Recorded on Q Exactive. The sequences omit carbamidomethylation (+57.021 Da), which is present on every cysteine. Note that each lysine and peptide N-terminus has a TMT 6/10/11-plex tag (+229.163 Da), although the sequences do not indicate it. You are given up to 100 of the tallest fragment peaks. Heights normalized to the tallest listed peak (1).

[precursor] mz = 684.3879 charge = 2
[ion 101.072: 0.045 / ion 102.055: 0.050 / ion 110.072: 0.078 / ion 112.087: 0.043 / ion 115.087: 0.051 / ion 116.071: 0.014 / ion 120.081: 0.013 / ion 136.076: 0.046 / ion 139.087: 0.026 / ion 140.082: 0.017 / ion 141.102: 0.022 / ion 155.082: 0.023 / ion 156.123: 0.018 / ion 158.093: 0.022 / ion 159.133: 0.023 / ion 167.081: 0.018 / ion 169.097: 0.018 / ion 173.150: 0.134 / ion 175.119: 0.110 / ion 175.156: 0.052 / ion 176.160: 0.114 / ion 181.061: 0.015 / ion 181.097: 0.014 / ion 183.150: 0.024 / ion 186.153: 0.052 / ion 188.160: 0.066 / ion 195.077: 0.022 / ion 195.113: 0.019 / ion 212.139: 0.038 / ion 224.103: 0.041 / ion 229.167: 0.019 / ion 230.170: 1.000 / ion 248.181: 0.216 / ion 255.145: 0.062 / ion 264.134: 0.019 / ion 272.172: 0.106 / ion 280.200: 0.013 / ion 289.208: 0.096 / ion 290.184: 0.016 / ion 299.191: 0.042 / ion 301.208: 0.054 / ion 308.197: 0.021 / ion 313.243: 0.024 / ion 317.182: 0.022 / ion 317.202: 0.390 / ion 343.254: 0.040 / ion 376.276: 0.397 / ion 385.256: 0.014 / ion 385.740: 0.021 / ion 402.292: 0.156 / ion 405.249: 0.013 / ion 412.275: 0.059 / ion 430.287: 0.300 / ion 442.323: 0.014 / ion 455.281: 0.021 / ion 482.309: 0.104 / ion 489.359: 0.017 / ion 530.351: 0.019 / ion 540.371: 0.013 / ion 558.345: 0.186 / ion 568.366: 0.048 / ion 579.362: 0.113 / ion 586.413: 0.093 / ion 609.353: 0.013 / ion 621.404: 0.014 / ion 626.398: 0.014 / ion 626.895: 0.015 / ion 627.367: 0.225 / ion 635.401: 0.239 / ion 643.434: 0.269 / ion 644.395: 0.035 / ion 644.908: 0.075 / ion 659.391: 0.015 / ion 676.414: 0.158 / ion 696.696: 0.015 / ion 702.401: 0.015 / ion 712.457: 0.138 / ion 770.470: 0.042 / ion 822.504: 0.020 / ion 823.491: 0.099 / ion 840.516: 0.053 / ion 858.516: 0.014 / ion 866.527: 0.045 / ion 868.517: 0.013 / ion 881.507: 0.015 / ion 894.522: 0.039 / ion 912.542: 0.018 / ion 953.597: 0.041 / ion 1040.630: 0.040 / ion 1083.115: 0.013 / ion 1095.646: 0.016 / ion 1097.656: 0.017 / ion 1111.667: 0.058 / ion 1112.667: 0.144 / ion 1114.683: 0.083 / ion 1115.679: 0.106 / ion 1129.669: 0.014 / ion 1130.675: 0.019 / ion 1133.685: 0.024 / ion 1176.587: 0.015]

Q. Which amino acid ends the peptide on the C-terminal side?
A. It is lysine (K).

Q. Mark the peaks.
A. y1 = 376.276, y2 = 489.359, y3 = 586.413, y4 = 643.434, b1 = 317.202, b2 = 430.287, b3 = 558.345, y5-H3PO4 = 712.457, y6-H3PO4 = 840.516, y7-H3PO4 = 953.597, b2-H2O = 412.275, b4-H3PO4 = 627.367, b7-H3PO4 = 894.522, a1 = 289.208, a2 = 402.292, a3 = 530.351, p-H3PO4^2 = 635.401, immonium Q = 101.072, whole tag = 230.170

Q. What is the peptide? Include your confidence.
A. SIQS(+79.97)GPLK (prob. 99%)

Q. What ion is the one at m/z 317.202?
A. The ion at m/z 317.202 is b1, corresponding to the first residue (S), charge 1+.

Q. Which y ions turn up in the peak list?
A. y1, y2, y3 and y4.